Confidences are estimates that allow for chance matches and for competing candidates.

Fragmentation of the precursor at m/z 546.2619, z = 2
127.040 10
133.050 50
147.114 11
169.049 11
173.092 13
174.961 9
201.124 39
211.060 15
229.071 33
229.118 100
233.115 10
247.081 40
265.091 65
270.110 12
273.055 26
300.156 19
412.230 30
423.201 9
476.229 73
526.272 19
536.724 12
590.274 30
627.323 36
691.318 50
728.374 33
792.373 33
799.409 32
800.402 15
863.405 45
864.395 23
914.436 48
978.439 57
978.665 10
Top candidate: IDATTNPGM(+15.99)R (confidence 98%)
Mods: oxidation on M9; Formula: C43H74N14O17S; Mass error: +1.4 ppm; Share of listed intensity explained: 66%; Bonds covered: 6 of 9; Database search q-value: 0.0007; Protein: DNA, SC102 (AO090102000564, Q2UA33); Neutral mass: 1090.509 Da; Stretches of unproven order: P7-R10
Peak labels:
ion	m/z
internal AT	173.092
a(2)	201.124
b(2)	229.118
b(3)	300.156
y(4)-CH4SO	412.230
y(8)-H2O 2+	423.201
y(4)	476.229
y(5)-CH4SO	526.272
y(5)	590.274
y(6)-CH4SO	627.323
y(6)	691.318
y(7)-CH4SO	728.374
y(7)	792.373
y(8)-CH4SO	799.409
y(8)	863.405
y(9)-CH4SO	914.436
y(9)	978.439

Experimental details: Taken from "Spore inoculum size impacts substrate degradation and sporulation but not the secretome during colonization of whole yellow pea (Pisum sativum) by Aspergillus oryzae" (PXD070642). The study's record names Lathyrus oleraceus and Aspergillus oryzae RIB40. Enzymatic digestion was performed using trypsin. The mass spectrometer used for acquisition was Orbitrap Exploris 480.